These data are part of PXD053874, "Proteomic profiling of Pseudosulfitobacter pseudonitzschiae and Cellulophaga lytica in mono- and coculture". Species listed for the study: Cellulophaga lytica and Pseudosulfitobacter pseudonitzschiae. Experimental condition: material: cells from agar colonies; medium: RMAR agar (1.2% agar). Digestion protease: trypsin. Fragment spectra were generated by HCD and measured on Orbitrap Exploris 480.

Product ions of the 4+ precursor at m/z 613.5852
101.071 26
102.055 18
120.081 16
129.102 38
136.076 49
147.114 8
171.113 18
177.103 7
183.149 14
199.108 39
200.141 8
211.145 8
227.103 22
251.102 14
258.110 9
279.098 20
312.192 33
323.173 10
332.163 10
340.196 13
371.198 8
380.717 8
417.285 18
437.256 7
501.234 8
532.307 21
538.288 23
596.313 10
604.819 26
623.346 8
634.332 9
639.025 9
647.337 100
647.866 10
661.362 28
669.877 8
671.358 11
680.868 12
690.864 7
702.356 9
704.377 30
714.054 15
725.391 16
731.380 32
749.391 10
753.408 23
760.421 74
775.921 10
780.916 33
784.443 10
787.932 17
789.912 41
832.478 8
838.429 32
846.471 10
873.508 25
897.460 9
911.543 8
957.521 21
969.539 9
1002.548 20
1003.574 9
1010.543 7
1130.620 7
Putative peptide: TPLPEPNKPAYIQELIDDAKAK
Certainty: high, 99%
Other candidates: none found
Molecular formula: C111H179N27O35 | Calculated monoisotopic mass: 2450.3057 Da | Precursor error: +2.4 ppm | Bonds covered: 14 of 21
Fragment assignments:
101.071 26 Imm-Q
102.055 18 Imm-E
120.081 16 none
129.102 38 y1-H2O
136.076 49 Imm-Y
147.114 8 y1
171.113 18 a2
177.103 7 none
183.149 14 internal PL-CO
199.108 39 b2
200.141 8 y2-H2O
211.145 8 internal PL
227.103 22 internal PE
251.102 14 none
258.110 9 internal QE
279.098 20 none
312.192 33 b3
323.173 10 none
332.163 10 internal PAY
340.196 13 internal PNK
371.198 8 none
380.717 8 y7²⁺
417.285 18 y4
437.256 7 y8²⁺
501.234 8 none
532.307 21 y5
538.288 23 b5
596.313 10 none
604.819 26 b11²⁺
623.346 8 none
634.332 9 none
639.025 9 none
647.337 100 y6
647.866 10 none
661.362 28 b12²⁺
669.877 8 none
671.358 11 none
680.868 12 none
690.864 7 none
702.356 9 none
704.377 30 none
714.054 15 y19³⁺
725.391 16 b13²⁺
731.380 32 b7-H2O
749.391 10 b7
753.408 23 none
760.421 74 y7
775.921 10 none
780.916 33 b14-H2O²⁺
784.443 10 none
787.932 17 y14²⁺
789.912 41 b14²⁺
832.478 8 none
838.429 32 none
846.471 10 none
873.508 25 y8
897.460 9 none
911.543 8 none
957.521 21 y17²⁺
969.539 9 none
1002.548 20 y9
1003.574 9 none
1010.543 7 none
1130.620 7 none